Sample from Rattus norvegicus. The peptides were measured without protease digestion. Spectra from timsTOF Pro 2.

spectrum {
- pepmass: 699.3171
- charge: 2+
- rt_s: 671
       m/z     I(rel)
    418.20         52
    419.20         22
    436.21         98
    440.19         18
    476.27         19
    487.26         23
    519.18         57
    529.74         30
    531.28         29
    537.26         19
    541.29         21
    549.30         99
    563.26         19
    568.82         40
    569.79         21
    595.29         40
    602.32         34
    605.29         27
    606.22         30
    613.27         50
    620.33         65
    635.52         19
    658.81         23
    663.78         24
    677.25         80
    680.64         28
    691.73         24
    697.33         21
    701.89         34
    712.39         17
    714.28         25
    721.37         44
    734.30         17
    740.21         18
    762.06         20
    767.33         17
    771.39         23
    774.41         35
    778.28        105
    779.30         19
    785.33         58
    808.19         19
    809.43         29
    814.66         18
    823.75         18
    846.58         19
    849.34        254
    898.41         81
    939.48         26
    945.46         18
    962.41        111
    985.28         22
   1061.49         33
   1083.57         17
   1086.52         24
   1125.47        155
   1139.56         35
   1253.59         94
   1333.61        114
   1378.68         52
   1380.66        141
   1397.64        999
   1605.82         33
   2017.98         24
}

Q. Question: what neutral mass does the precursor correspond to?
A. By the relation M = (m/z − 1.00728) × 2, M is 1396.620 Da.

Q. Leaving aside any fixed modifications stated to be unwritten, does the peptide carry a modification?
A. Yes; oxidation on M11.

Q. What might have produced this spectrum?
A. GSKYLATASTM[Oxidation]DH, 99%

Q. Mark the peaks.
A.
m/z 418.20: b4-H2O
m/z 419.20: b4-NH3
m/z 436.21: b4
m/z 519.18: y4
m/z 531.28: b5-H2O
m/z 549.30: b5
m/z 563.26: y10^2
m/z 602.32: b6-H2O
m/z 606.22: y5
m/z 613.27: b12-NH3^2
m/z 620.33: b6
m/z 677.25: y6
m/z 721.37: b7
m/z 774.41: b8-H2O
m/z 778.28: y7
m/z 779.30: y7 iso1
m/z 785.33: y8-CH4SO
m/z 849.34: y8
m/z 898.41: y9-CH4SO
m/z 962.41: y9
m/z 1061.49: y10-CH4SO
m/z 1125.47: y10
m/z 1253.59: y11

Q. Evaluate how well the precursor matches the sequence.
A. The calculated m/z is 699.3219, so the error is -6.9 ppm.

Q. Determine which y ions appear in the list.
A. y4, y5, y6, y7, y8, y9, y10 and y11.